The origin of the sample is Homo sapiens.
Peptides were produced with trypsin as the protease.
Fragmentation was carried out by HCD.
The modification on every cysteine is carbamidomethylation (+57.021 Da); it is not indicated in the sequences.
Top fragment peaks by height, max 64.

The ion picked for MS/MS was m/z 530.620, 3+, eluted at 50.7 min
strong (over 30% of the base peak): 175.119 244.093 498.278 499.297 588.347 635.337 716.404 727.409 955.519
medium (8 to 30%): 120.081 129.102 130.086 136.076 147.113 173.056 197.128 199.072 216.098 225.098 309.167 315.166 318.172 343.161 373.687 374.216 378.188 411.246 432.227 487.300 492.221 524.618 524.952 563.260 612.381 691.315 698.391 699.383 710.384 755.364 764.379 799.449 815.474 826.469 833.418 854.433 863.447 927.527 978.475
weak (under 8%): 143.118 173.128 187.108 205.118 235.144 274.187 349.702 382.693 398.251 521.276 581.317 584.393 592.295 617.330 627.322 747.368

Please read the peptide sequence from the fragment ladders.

The precursor appears at m/z 530.620 with charge 3+; its neutral mass is 1588.838 Da.

Stepping through the y ions from the C-terminus, beginning from water plus a proton (19.018):
y1 175.119: +156.101 = R
y2 274.187: +99.068 = V
y3 411.246: +137.059 = H
y4 498.278: +87.032 = S
y5 635.337: +137.059 = H
y6 764.379: +129.042 = E
y7 863.447: +99.068 = V
y8 978.475: +115.028 = D
Last y -> MH+ (whole peptide): 611.37 = unidentified residues

b ladder from the N-terminus, baseline proton = 1.007:
b(n) 398.251: +397.244 = unidentified residues
b(n) 499.297: +101.046 = T
b(n) 612.381: +113.084 = L/I
b(n) 727.409: +115.028 = D
b(n) 955.519: +228.110 = perhaps D + L/I, or E + V, or M + P (order unknown)

Sequence with mass gaps: (397.244 Da)TLDVEHSHVR. L is written for L/I.

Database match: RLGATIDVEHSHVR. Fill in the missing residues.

397.244 = RLGA (calculated 397.244)
Its calculated mass is 1588.843 Da, and the precursor gives 1588.838.

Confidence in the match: 99%
Fragment matches: 175.119 = y1, 225.098 = int. HS, 274.187 = y2, 309.167 = y5-H2O++, 318.172 = y5++, 373.687 = y6-H2O++, 382.693 = y6++, 398.251 = b4, 411.246 = y3, 432.227 = y7++, 498.278 = y4, 499.297 = b5, 524.618 = parent-H2O+++, 524.952 = parent-H2O+++ M+1, 612.381 = b6, 617.330 = y5-H2O, 635.337 = y5, 710.384 = b7-NH3, 727.409 = b7, 764.379 = y6, 863.447 = y7, 927.527 = a9, 955.519 = b9, 978.475 = y8